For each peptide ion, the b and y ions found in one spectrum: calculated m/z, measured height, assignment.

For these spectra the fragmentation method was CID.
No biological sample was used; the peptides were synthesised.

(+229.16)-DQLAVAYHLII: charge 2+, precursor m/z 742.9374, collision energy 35
```text
620.848 = 1000 = b9^2+;
677.390 = 770 = b10^2+;
564.306 = 520 = b8^2+;
990.546 = 120 = b7;
827.482 = 60 = b6;
756.445 = 40 = b5;
414.753 = 30 = y7^2+;
828.498 = 30 = y7;
495.329 = 20 = y4;
657.377 = 20 = b4;
658.392 = 20 = y5;
1127.605 = 10 = b8
```

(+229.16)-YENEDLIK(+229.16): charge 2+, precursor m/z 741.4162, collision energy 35
```text
880.389 = 1000 = b5;
602.444 = 870 = y3;
1106.557 = 380 = b7;
376.276 = 370 = y1;
993.473 = 250 = b6;
522.276 = 220 = b2;
960.556 = 220 = y6;
717.471 = 180 = y4;
1089.599 = 180 = y7;
765.362 = 140 = b4;
489.360 = 120 = y2;
393.234 = 110 = b1;
636.319 = 100 = b3;
846.513 = 50 = y5;
359.239 = 10 = y4^2+
```

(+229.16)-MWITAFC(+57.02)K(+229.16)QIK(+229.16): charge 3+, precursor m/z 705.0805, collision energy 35
```text
979.527 = 1000 = b6;
877.015 = 470 = y10^2+;
727.434 = 270 = y8^2+;
783.976 = 240 = y9^2+;
812.941 = 200 = b9^2+;
676.910 = 170 = y7^2+;
376.276 = 150 = y1;
547.290 = 150 = b2;
361.211 = 130 = b1;
660.374 = 120 = b3;
567.857 = 100 = y5^2+;
869.483 = 100 = b10^2+;
489.360 = 80 = y2;
641.391 = 80 = y6^2+;
617.418 = 70 = y3;
761.422 = 70 = b4;
832.459 = 60 = b5;
748.912 = 50 = b8^2+;
487.842 = 30 = y4^2+;
1134.707 = 30 = y5;
974.676 = 20 = y4;
1139.558 = 20 = b7;
1281.775 = 20 = y6;
1352.812 = 10 = y7;
1453.860 = 10 = y8
```

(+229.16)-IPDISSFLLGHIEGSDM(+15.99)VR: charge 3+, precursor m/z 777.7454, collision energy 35
```text
809.346 = 1000 = y7;
761.945 = 800 = b12^2+;
994.991 = 800 = y18^2+;
705.403 = 733 = b11^2+;
826.466 = 733 = b13^2+;
680.303 = 600 = y6;
922.430 = 600 = y8;
956.007 = 600 = b16^2+;
343.254 = 400 = b1;
530.248 = 400 = y9^2+;
558.759 = 400 = y10^2+;
888.951 = 400 = y16^2+;
555.334 = 333 = b3;
745.377 = 333 = y13^2+;
1116.510 = 333 = y10;
1272.740 = 333 = b10;
623.282 = 267 = y5;
1102.635 = 267 = b8;
1215.719 = 267 = b9;
421.223 = 200 = y3;
615.301 = 200 = y11^2+;
668.418 = 200 = b4;
755.450 = 200 = b5;
989.551 = 200 = b7;
1059.489 = 200 = y9;
1079.059 = 200 = b18^2+;
671.843 = 133 = y12^2+;
842.482 = 133 = b6;
898.493 = 133 = b15^2+;
1029.524 = 133 = b17^2+;
1229.594 = 133 = y11;
536.250 = 67 = y4;
832.409 = 67 = y15^2+;
854.977 = 67 = b14^2+
```

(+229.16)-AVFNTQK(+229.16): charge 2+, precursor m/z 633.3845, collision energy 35
```text
866.493 = 1000 = y5;
376.276 = 649 = y1;
400.276 = 631 = b2;
605.382 = 579 = y3;
965.562 = 509 = y6;
301.207 = 491 = b1;
719.425 = 438 = y4;
547.344 = 386 = b3;
504.334 = 333 = y2;
661.387 = 246 = b4;
890.493 = 228 = b6;
762.435 = 193 = b5;
360.216 = 35 = y4^2+;
433.750 = 35 = y5^2+
```

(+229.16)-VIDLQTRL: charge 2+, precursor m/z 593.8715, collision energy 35
```text
557.350 = 1000 = b3;
630.393 = 890 = y5;
528.324 = 260 = b7^2+;
858.504 = 200 = y7;
329.239 = 130 = b1;
798.492 = 130 = b5;
517.309 = 120 = y4;
670.434 = 70 = b4;
745.420 = 70 = y6;
315.700 = 60 = y5^2+;
429.756 = 60 = y7^2+;
442.323 = 60 = b2;
899.540 = 40 = b6;
288.203 = 20 = y2;
389.251 = 20 = y3
```

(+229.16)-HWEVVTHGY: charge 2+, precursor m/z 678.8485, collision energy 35
```text
880.488 = 1000 = b5;
588.312 = 960 = b8^2+;
981.536 = 810 = b6;
559.801 = 480 = b7^2+;
781.419 = 410 = b4;
376.162 = 380 = y3;
477.209 = 370 = y4;
367.229 = 150 = b1;
391.213 = 140 = b4^2+;
239.103 = 130 = y2;
576.278 = 130 = y5;
990.468 = 110 = y8;
553.308 = 100 = b2;
440.748 = 90 = b5^2+;
682.351 = 80 = b3;
491.271 = 70 = b6^2+;
338.177 = 40 = y6^2+;
804.389 = 40 = y7;
495.738 = 20 = y8^2+;
402.698 = 10 = y7^2+;
1118.594 = 10 = b7
```

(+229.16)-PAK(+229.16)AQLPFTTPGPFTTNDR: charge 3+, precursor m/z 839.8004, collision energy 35
```text
534.352 = 1000 = b6^2+;
1004.480 = 1000 = y9;
477.810 = 550 = b5^2+;
757.461 = 500 = b10^2+;
656.413 = 360 = b8^2+;
1450.696 = 350 = y13;
1067.698 = 340 = b6;
706.937 = 230 = b9^2+;
1172.141 = 190 = b18^2+;
954.614 = 160 = b5;
1105.527 = 160 = y10;
1206.575 = 150 = y11;
907.427 = 110 = y8;
582.879 = 100 = b7^2+;
413.781 = 90 = b4^2+;
502.743 = 90 = y9^2+;
850.405 = 80 = y7;
378.263 = 70 = b3^2+;
725.852 = 70 = y13^2+;
1513.914 = 60 = b10;
606.284 = 50 = y5;
956.558 = 50 = b14^2+;
755.518 = 40 = b3;
826.555 = 40 = b4;
1353.643 = 40 = y12;
425.706 = 30 = y7^2+;
505.237 = 30 = y4;
753.353 = 30 = y6;
782.394 = 30 = y14^2+;
1007.082 = 30 = b15^2+;
1060.571 = 30 = y17^2+;
1096.089 = 30 = y18^2+;
1311.819 = 30 = b8;
1412.867 = 30 = b9;
1563.780 = 30 = y14;
398.260 = 20 = b2;
553.267 = 20 = y10^2+;
377.180 = 10 = y6^2+;
1057.606 = 10 = b16^2+;
1164.750 = 10 = b7
```

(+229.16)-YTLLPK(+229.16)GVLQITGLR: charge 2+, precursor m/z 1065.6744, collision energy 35
```text
1410.899 = 1000 = y11;
720.449 = 470 = b4;
607.365 = 420 = b3;
705.953 = 330 = y11^2+;
1523.984 = 240 = y12;
494.281 = 170 = b2;
869.561 = 140 = y14^2+;
978.619 = 140 = b14^2+;
956.589 = 110 = y9;
762.495 = 100 = y12^2+;
1738.115 = 90 = y14;
800.499 = 80 = y7;
922.076 = 80 = b13^2+;
1174.760 = 80 = b6;
1637.068 = 80 = y13;
450.287 = 70 = y8^2+;
786.500 = 70 = b10^2+;
893.566 = 70 = b12^2+;
393.234 = 60 = b1;
687.415 = 50 = y6;
843.042 = 50 = b11^2+;
899.567 = 50 = y8;
1956.230 = 50 = b14;
722.471 = 40 = b9^2+;
1313.847 = 40 = y10;
1330.850 = 40 = b8;
1443.934 = 40 = b9;
657.427 = 30 = y10^2+;
1571.993 = 30 = b10;
1685.077 = 30 = b11;
446.272 = 20 = y4;
559.356 = 20 = y5;
665.929 = 20 = b8^2+;
817.502 = 20 = b5;
819.037 = 20 = y13^2+;
1231.781 = 20 = b7;
1786.124 = 20 = b12;
345.224 = 10 = y3;
400.753 = 10 = y7^2+;
616.394 = 10 = b7^2+;
1843.146 = 10 = b13
```

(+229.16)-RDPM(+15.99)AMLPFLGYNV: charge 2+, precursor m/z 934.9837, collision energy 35
```text
876.444 = 1000 = b13^2+;
809.419 = 583 = y7;
1060.548 = 583 = b7;
501.298 = 500 = b2;
819.423 = 333 = b12^2+;
709.380 = 250 = b10^2+;
737.891 = 250 = b11^2+;
1304.669 = 250 = b9;
1368.669 = 250 = y12;
652.838 = 83 = b9^2+;
922.503 = 83 = y8;
947.464 = 83 = b6
```

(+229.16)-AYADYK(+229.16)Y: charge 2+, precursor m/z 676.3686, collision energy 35
```text
650.335 = 1000 = b4;
702.402 = 960 = y3;
585.832 = 430 = b6^2+;
1051.530 = 220 = y6;
888.466 = 180 = y5;
301.207 = 160 = b1;
464.271 = 160 = b2;
817.429 = 140 = y4;
539.339 = 120 = y2;
535.308 = 110 = b3;
813.398 = 60 = b5
```

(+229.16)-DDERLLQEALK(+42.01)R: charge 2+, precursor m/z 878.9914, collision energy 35
```text
649.383 = 1000 = y10^2+;
706.883 = 750 = b10^2+;
460.224 = 200 = b2;
529.346 = 170 = y4;
791.936 = 170 = b11^2+;
584.862 = 140 = y9^2+;
1297.759 = 120 = y10;
1582.864 = 100 = b11;
1012.615 = 90 = y8;
1228.637 = 90 = b8;
1412.758 = 80 = b10;
345.224 = 70 = y2;
858.452 = 70 = b5;
506.811 = 60 = y8^2+;
1168.716 = 60 = y9;
589.267 = 50 = b3;
745.368 = 50 = b4;
786.447 = 50 = y6;
899.531 = 40 = y7;
614.822 = 30 = b8^2+;
658.388 = 30 = y5;
458.309 = 20 = y3;
971.536 = 20 = b6;
1099.594 = 20 = b7;
1299.674 = 20 = b9;
486.272 = 10 = b6^2+
```

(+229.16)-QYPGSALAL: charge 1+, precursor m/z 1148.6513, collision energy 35
```text
1017.557 = 1000 = b8;
946.520 = 910 = b7;
521.292 = 510 = b2;
833.435 = 490 = b6;
628.366 = 290 = y7;
762.398 = 210 = b5;
791.430 = 210 = y8;
358.229 = 110 = b1;
675.366 = 50 = b4;
618.345 = 10 = b3
```

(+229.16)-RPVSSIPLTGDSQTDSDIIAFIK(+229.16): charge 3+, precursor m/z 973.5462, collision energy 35
```text
892.473 = 1000 = b15^2+;
993.503 = 865 = b17^2+;
1142.105 = 865 = b20^2+;
676.890 = 811 = b11^2+;
707.465 = 757 = y4;
1050.045 = 676 = b18^2+;
820.549 = 595 = y5;
1106.587 = 567 = b19^2+;
933.633 = 514 = y6;
1272.181 = 459 = b22^2+;
636.428 = 406 = y3;
869.541 = 406 = b6;
376.276 = 378 = y1;
1025.549 = 378 = y17^2+;
920.481 = 351 = y15^2+;
1135.692 = 324 = y8;
1215.639 = 324 = b21^2+;
1125.607 = 270 = y19^2+;
489.360 = 243 = y2;
935.989 = 243 = b16^2+;
1566.858 = 216 = y12;
834.960 = 189 = b14^2+;
841.446 = 189 = y13^2+;
1351.767 = 189 = y10;
1250.719 = 162 = y9;
1352.774 = 135 = b11;
1567.864 = 135 = b13;
784.436 = 108 = b13^2+;
1048.660 = 108 = y7;
1079.677 = 81 = b8;
1180.725 = 81 = b9;
386.271 = 54 = b1;
483.800 = 54 = b7^2+;
669.424 = 54 = b4;
756.457 = 54 = b5;
783.932 = 54 = y12^2+;
1082.091 = 54 = y18^2+;
1169.123 = 54 = y20^2+;
1218.657 = 54 = y21^2+;
1237.747 = 54 = b10;
1267.184 = 54 = y22^2+;
435.274 = 27 = b6^2+;
540.342 = 27 = b8^2+;
590.866 = 27 = b9^2+;
619.377 = 27 = b10^2+;
720.406 = 27 = b12^2+;
1439.806 = 27 = b12;
1479.826 = 27 = y11
```